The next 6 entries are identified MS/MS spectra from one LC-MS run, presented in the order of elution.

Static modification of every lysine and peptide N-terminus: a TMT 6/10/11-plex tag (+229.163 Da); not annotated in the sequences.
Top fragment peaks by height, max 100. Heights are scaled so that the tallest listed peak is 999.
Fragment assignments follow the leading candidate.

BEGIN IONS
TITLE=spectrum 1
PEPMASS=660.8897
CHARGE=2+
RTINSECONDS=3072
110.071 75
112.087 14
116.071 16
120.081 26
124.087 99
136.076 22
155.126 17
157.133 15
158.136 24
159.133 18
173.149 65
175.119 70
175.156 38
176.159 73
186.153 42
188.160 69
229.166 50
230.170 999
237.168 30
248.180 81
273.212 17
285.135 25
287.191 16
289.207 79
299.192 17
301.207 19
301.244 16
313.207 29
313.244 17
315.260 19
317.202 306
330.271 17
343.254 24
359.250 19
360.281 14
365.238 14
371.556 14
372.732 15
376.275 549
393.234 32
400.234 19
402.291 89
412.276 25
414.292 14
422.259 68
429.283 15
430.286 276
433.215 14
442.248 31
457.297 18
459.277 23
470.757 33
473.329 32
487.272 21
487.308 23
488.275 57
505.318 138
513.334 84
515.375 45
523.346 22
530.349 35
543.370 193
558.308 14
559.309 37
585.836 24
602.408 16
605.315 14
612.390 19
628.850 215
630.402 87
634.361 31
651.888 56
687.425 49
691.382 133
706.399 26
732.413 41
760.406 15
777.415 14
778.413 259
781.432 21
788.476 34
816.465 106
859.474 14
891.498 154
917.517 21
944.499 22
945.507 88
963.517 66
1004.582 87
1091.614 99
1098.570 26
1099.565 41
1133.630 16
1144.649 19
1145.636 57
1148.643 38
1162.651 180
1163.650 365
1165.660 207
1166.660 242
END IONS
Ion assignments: 376.275 y1 +K | 505.318 y2 +E | 634.361 y3 +E | 691.382 y4 +G | 778.413 y5 +S | 891.498 y6 +L | 1004.582 y7 +L | 317.202 b1 +S | 430.286 b2 +L | 543.370 b3 +L | 630.402 b4 +S | 687.425 b5 +G | 816.465 b6 +E | 945.507 b7 +E | 359.250 y1-NH3 | 487.308 y2-H2O | 760.406 y5-H2O | 412.276 b2-H2O | 612.390 b4-H2O | 289.207 a1 | 402.291 a2 | 515.375 a3 | 602.408 a4 | 788.476 a6 | 917.517 a7 | 651.888 parent-H2O 2+ | 230.170 cleaved tag
Matches:
1. SLLSGEEK (high, 99%)
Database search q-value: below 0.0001 | Measured neutral mass: 1319.765 Da

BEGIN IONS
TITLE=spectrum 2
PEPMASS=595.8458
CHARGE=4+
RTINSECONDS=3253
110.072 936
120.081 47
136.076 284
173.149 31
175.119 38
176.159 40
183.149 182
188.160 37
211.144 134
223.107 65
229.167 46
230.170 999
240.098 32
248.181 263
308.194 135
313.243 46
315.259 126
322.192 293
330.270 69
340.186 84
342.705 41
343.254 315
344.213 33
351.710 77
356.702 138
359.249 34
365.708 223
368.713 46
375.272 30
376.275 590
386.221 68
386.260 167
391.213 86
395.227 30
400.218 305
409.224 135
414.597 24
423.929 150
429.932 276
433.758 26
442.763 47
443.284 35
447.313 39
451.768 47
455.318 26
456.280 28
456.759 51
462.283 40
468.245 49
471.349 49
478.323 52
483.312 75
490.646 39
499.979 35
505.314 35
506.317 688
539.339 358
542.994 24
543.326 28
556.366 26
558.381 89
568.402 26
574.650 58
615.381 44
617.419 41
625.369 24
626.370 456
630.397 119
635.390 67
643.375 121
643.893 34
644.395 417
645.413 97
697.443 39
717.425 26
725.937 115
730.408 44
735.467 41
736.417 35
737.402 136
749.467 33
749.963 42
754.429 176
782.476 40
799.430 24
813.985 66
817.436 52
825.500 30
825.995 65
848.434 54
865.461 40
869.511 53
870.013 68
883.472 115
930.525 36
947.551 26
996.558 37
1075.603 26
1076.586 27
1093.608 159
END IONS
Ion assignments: 376.275 y1 +K | 539.339 y2 +Y | 626.370 y3 +S | 754.429 y4 +Q | 883.472 y5 +E | 996.558 y6 +L | 1093.608 y7 +P | 725.937 y8 2+ +K | 782.476 y9 2+ +I | 825.995 y10 2+ +S | 869.511 y11 2+ +S | 343.254 b1 +I | 506.317 b2 +Y | 643.375 b3 +H | 322.192 b3 2+ | 730.408 b4 +S | 365.708 b4 2+ | 817.436 b5 +S | 409.224 b5 2+ | 930.525 b6 +I | 644.395 b7 2+ +K | 429.932 b7 3+ | 462.283 b8 3+ +P | 749.467 b9 2+ +L | 499.979 b9 3+ | 813.985 b10 2+ +E | 542.994 b10 3+ | 359.249 y1-NH3 | 736.417 y4-H2O | 737.402 y4-NH3 | 368.713 y4-H2O 2+ | 865.461 y5-H2O | 1075.603 y7-H2O | 1076.586 y7-NH3 | 717.425 y8-NH3 2+ | 625.369 b3-H2O | 356.702 b4-H2O 2+ | 799.430 b5-H2O | 400.218 b5-H2O 2+ | 456.759 b6-H2O 2+ | 635.390 b7-H2O 2+ | 315.259 a1 | 478.323 a2 | 615.381 a3 | 183.149 int. PL-CO | 211.144 int. PL | 340.186 int. PLE | 455.318 int. KP | 468.245 int. PLEQ | 471.349 int. IK | 558.381 int. SIK | 568.402 int. IKP | 645.413 int. SSIK | 697.443 int. KPLE | 110.072 Imm-H | 136.076 Imm-Y | 230.170 cleaved tag | 543.326 b10 3+ M+1 | 749.963 b9 2+ M+1 | 870.013 y11 2+ M+1
Matches:
1. IYHSSIKPLEQSYK (high, 99%)
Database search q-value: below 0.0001 | Measured neutral mass: 2379.354 Da

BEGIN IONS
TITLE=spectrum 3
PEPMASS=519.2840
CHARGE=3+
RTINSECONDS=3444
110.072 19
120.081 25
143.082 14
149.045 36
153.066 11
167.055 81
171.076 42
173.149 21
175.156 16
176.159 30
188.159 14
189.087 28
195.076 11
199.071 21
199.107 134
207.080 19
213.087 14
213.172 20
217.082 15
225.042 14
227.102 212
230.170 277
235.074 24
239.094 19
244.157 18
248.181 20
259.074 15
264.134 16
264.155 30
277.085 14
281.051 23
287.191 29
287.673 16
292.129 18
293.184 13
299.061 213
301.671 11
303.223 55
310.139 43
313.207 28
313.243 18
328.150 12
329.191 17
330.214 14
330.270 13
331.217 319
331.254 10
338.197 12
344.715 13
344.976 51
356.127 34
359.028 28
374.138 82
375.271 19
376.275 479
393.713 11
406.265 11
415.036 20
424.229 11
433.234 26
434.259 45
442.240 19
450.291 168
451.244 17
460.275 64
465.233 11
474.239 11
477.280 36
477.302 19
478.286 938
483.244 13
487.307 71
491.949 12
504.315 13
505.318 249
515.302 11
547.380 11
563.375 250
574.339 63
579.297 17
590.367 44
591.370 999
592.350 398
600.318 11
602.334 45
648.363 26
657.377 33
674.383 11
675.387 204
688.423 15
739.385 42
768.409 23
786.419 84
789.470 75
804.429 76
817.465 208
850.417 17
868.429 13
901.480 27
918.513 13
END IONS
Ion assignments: 376.275 y1 +K | 505.318 y2 +E | 592.350 y3 +S | 739.385 y4 +M(ox) | 868.429 y5 +E | 483.244 y6 2+ +P | 331.217 b1 +T | 478.286 b2 +F | 591.370 b3 +L | 688.423 b4 +P | 817.465 b5 +E | 487.307 y2-H2O | 244.157 y2-H2O 2+ | 574.339 y3-H2O | 287.673 y3-H2O 2+ | 675.387 y4-CH4SO | 804.429 y5-CH4SO | 850.417 y5-H2O | 901.480 y6-CH4SO | 451.244 y6-CH4SO 2+ | 474.239 y6-H2O 2+ | 460.275 b2-H2O | 303.223 a1 | 450.291 a2 | 563.375 a3 | 789.470 a5 | 189.087 int. SE-CO | 199.071 int. SE-H2O | 199.107 int. PE-CO | 207.080 int. M(ox)S-CO | 217.082 int. SE | 227.102 int. PE | 235.074 int. M(ox)S | 259.074 int. EM(ox)-H2O | 277.085 int. EM(ox) | 356.127 int. PEM(ox)-H2O | 374.138 int. PEM(ox) | 120.081 Imm-F | 230.170 cleaved tag
Matches:
1. TFLPEM(ox)SEK (high, 99%)
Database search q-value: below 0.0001 | Measured neutral mass: 1554.830 Da

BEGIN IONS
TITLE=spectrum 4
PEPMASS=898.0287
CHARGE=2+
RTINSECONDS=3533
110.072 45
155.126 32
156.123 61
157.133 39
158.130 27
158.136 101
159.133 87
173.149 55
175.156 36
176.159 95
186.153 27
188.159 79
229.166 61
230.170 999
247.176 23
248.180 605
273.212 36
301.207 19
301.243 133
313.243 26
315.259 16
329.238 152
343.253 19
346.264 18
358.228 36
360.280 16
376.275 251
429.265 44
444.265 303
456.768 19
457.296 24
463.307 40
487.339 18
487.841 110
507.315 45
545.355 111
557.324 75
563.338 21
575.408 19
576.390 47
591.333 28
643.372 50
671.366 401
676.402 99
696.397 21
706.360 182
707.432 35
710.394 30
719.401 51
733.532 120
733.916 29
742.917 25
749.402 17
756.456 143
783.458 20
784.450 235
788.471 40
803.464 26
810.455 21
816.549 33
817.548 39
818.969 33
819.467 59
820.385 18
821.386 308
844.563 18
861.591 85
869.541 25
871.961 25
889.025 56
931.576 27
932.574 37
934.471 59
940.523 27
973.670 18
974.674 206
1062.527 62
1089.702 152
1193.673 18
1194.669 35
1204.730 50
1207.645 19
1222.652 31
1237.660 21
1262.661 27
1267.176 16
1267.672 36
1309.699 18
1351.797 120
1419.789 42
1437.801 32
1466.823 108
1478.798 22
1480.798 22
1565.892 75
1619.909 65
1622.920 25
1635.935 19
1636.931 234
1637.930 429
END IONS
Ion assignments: 376.275 y1 +K | 733.532 y2 +K | 861.591 y3 +Q | 974.674 y4 +I | 487.841 y4 2+ | 1089.702 y5 +D | 545.355 y5 2+ | 1204.730 y6 +D | 1351.797 y7 +F | 676.402 y7 2+ | 1466.823 y8 +D | 733.916 y8 2+ | 329.238 b1 +V | 444.265 b2 +D | 591.333 b3 +F | 706.360 b4 +D | 821.386 b5 +D | 934.471 b6 +I | 1062.527 b7 +Q | 1419.789 b8 +K | 710.394 b8 2+ | 844.563 y3-NH3 | 301.243 a1 | 563.338 a3 | 889.025 parent-H2O 2+ | 230.170 cleaved tag
Matches:
1. VDFDDIQKK (high, 99%)
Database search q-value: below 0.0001 | Measured neutral mass: 1794.043 Da

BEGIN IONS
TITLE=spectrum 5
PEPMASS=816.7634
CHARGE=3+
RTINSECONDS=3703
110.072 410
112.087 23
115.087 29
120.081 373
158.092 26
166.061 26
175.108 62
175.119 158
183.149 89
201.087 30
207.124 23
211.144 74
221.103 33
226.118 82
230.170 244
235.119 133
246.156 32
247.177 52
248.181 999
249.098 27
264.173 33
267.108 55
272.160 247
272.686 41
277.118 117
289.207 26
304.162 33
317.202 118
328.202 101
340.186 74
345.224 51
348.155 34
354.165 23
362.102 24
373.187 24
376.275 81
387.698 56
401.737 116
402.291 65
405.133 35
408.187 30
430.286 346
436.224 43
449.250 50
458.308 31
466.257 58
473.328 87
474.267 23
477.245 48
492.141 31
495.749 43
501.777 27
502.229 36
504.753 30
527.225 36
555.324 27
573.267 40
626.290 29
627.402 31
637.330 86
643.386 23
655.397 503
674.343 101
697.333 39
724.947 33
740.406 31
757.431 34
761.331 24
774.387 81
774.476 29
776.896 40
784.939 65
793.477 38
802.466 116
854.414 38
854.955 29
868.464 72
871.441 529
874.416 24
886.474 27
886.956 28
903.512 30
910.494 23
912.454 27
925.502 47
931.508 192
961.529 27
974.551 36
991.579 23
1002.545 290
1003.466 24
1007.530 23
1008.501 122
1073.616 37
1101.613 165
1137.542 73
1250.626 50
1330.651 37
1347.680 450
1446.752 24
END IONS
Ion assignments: 175.119 y1 +R | 246.156 y2 +A | 345.224 y3 +V | 474.267 y4 +E | 637.330 y5 +Y | 774.387 y6 +H | 387.698 y6 2+ | 871.441 y7 +P | 436.224 y7 2+ | 1008.501 y8 +H | 504.753 y8 2+ | 1137.542 y9 +E | 1250.626 y10 +L | 1347.680 y11 +P | 674.343 y11 2+ | 1446.752 y12 +V | 317.202 b1 +S | 430.286 b2 +L | 655.397 b4 +PQ | 802.466 b5 +F | 931.508 b6 +E | 1002.545 b7 +A | 1101.613 b8 +V | 158.092 y1-NH3 | 328.202 y3-NH3 | 854.414 y7-NH3 | 495.749 y8-H2O 2+ | 1330.651 y11-NH3 | 289.207 a1 | 402.291 a2 | 627.402 a4 | 903.512 a6 | 974.551 a7 | 1073.616 a8 | 183.149 int. LP-CO | 201.087 int. EA | 207.124 int. HP-CO | 211.144 int. LP | 226.118 int. PQ | 235.119 int. HP | 249.098 int. EH-H2O | 267.108 int. EH | 277.118 int. FE | 340.186 int. PLE | 348.155 int. FEA | 373.187 int. PQF | 477.245 int. PLEH | 502.229 int. PQFE | 527.225 int. PHYE | 573.267 int. PQFEA | 626.290 int. PHYEV | 697.333 int. PHYEVA | 110.072 Imm-H | 112.087 Imm-R-NH3 | 120.081 Imm-F | 230.170 cleaved tag
Matches:
1. SLPQFEAVPLEHPHYEVAR (high, 99%)
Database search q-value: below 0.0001 | Measured neutral mass: 2447.268 Da

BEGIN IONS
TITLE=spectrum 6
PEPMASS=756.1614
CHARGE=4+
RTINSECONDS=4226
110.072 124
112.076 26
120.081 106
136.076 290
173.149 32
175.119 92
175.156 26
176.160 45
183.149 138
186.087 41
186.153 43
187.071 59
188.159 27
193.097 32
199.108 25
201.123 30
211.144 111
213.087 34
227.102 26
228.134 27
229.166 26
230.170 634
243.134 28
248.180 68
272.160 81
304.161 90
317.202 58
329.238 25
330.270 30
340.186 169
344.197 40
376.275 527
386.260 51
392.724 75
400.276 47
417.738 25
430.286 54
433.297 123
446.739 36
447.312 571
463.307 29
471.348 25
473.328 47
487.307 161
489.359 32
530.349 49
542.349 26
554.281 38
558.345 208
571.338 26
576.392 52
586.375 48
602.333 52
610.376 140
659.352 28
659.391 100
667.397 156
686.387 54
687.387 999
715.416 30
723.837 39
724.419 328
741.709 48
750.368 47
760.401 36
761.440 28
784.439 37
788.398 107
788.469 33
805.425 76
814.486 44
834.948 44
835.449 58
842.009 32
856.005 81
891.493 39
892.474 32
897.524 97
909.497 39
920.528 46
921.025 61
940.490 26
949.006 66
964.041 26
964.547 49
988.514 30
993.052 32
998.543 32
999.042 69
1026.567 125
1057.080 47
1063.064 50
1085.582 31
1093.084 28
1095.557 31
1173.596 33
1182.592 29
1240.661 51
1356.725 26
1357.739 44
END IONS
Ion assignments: 376.275 y1 +K | 447.312 y2 +A | 610.376 y3 +Y | 667.397 y4 +G | 724.419 y5 +G | 909.497 y7 +GQ | 1095.557 y9 +GE | 1182.592 y10 +S | 834.948 y12 2+ +KE | 891.493 y13 2+ +L | 949.006 y14 2+ +D | 998.543 y15 2+ +V | 1063.064 y16 2+ +E | 317.202 b1 +S | 430.286 b2 +L | 487.307 b3 +G | 558.345 b4 +A | 687.387 b5 +E | 784.439 b6 +P | 897.524 b7 +L | 1026.567 b8 +E | 1240.661 b10 +VD | 856.005 b12 2+ +LK | 920.528 b13 2+ +E | 964.041 b14 2+ +S | 1057.080 b16 2+ +GE | 1085.582 b17 2+ +G | 835.449 y6-NH3 | 892.474 y7-NH3 | 446.739 y7-NH3 2+ | 940.490 y14-NH3 2+ | 530.349 a4 | 659.391 a5 | 183.149 int. PL-CO | 186.087 int. GQ | 187.071 int. GE | 199.108 int. EP-CO | 211.144 int. PL | 227.102 int. EP | 243.134 int. LE | 340.186 int. EPL | 471.348 int. LK | 554.281 int. PLEVD | 586.375 int. DLK | 715.416 int. DLKE | 136.076 Imm-Y | 230.170 cleaved tag | 921.025 b13 2+ M+1 | 964.547 b14 2+ M+1 | 999.042 y15 2+ M+1
Matches:
1. SLGAEPLEVDLKESGEGQGGYAK (high, 99%)
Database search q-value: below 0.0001 | Measured neutral mass: 3020.616 Da

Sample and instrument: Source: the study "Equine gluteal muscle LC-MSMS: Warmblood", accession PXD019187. The material is from Equus caballus. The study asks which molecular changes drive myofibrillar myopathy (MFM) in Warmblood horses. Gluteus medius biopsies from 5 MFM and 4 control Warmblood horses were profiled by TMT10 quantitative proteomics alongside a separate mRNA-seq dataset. Conditions of this sample: strain: Warmblood; material: gluteus medius muscle; mixed groups: myofibrillar myopathy and control horses in one TMT10 set; extract: RIPA buffer protein extract, tryptic peptides. Digested with trypsin. Spectra were acquired on Q Exactive HF.